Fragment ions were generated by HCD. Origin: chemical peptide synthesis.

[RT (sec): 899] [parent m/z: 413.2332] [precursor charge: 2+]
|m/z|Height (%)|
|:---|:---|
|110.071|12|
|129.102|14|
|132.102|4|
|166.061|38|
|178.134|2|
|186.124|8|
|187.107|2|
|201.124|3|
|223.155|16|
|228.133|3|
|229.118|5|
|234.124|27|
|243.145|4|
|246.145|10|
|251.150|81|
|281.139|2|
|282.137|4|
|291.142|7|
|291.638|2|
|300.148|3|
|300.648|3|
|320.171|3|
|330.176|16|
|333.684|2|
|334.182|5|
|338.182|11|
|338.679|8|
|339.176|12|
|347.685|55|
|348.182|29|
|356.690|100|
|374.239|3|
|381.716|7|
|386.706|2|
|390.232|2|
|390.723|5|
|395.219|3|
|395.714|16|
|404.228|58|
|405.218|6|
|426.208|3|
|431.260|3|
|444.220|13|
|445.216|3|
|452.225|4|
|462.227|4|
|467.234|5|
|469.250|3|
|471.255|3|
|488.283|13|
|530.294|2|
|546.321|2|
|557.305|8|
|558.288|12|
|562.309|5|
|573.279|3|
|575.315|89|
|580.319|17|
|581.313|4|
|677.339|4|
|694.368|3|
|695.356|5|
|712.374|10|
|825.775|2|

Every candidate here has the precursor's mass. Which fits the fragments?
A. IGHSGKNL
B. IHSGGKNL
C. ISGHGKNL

B = IHSGGKNL.

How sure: confident, 99%
Annotated peaks: 356.690 (y7++) | 575.315 (y6) | 251.150 (b2) | 404.228 (precursor-H2O++) | 347.685 (b7++) | 580.319 (b6) | 330.176 (internal SGGK) | 223.155 (a2) | 488.283 (y5) | 558.288 (y6-NH3) | 110.071 (imm(H)) | 339.176 (b7-NH3++) | 338.182 (b3) | 712.374 (y7) | 246.145 (y2) | 338.679 (b7-H2O++) | 557.305 (y6-H2O) | 186.124 (internal GK) | 229.118 (y2-NH3) | 562.309 (b6-H2O) | 243.145 (internal KN) | 452.225 (b5) | 132.102 (y1) | 677.339 (b7-NH3) | 228.133 (y2-H2O) | 694.368 (b7) | 320.171 (b3-H2O) | 431.260 (y4) | 471.255 (y5-NH3) | 374.239 (y3)